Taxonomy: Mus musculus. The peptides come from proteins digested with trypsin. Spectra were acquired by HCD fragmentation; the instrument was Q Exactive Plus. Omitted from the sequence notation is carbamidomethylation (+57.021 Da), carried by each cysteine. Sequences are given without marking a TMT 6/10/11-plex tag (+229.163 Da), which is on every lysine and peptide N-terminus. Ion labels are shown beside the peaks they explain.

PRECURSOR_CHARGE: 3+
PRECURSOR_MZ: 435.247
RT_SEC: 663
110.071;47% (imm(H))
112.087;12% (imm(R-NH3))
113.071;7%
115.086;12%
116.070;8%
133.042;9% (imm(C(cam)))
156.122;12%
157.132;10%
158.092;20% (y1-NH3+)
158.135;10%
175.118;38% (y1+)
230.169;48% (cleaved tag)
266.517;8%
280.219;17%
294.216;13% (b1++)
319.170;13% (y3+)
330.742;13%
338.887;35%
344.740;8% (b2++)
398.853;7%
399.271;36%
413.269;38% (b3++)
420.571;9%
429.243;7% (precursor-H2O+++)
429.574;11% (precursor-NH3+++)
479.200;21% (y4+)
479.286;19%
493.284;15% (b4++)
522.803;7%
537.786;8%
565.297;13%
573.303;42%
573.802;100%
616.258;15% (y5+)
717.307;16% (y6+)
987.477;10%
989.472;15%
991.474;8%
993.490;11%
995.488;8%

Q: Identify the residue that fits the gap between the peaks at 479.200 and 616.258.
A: Gap: 137.058 | Match: histidine (H) | Residue mass: 137.059

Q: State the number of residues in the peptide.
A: A total of 7 residues.

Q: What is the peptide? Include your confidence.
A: KTHCSGR
Confidence: 99%

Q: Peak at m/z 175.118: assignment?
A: It is y1+ at m/z 175.118: the last residue (R), charge 1+.